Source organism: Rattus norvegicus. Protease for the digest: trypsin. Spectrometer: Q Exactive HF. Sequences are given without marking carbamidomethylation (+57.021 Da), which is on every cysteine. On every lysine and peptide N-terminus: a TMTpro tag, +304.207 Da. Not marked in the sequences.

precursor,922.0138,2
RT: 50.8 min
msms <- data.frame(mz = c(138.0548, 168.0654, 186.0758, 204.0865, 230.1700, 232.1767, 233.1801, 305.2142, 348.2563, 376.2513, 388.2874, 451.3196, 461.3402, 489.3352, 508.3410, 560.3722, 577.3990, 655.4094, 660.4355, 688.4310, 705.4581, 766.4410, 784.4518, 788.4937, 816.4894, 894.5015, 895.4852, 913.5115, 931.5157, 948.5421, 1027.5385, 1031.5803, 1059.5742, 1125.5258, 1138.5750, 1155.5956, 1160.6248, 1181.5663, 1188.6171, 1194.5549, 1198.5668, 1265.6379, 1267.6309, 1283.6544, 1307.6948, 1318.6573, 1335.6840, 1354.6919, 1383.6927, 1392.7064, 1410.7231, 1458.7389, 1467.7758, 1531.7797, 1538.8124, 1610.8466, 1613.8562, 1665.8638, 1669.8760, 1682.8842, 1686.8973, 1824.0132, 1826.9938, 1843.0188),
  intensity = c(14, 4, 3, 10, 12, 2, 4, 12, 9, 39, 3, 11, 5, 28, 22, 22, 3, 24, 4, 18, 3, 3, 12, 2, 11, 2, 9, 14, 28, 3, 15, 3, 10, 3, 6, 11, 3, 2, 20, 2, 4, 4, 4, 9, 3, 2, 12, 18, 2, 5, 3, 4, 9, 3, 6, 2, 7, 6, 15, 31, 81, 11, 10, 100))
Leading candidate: AIAQQDQEFGK 0.99
Modified residues: only the fixed ones; Formula: C69[13C]14H133N17[15N]4O25; Mass error: -0.1 ppm; Bond coverage: 10 of 10; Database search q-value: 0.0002; Measured neutral mass: 1842.013 Da
Peak assignments: 305.2142 = tag ion, 348.2563 = a1, 376.2513 = b1, 451.3196 = y1, 461.3402 = a2, 489.3352 = b2, 508.3410 = y2, 560.3722 = b3, 655.4094 = y3, 660.4355 = a4, 688.4310 = b4, 766.4410 = y4-H2O, 784.4518 = y4, 788.4937 = a5, 816.4894 = b5, 894.5015 = y5-H2O, 895.4852 = y5-NH3, 931.5157 = b6, 1027.5385 = y6, 1031.5803 = a7, 1059.5742 = b7, 1138.5750 = y7-NH3, 1155.5956 = y7, 1160.6248 = a8, 1188.6171 = b8, 1265.6379 = y8-H2O, 1283.6544 = y8, 1307.6948 = a9, 1318.6573 = b9-NH3, 1335.6840 = b9, 1354.6919 = y9, 1392.7064 = b10, 1467.7758 = y10, 1843.0188 = precursor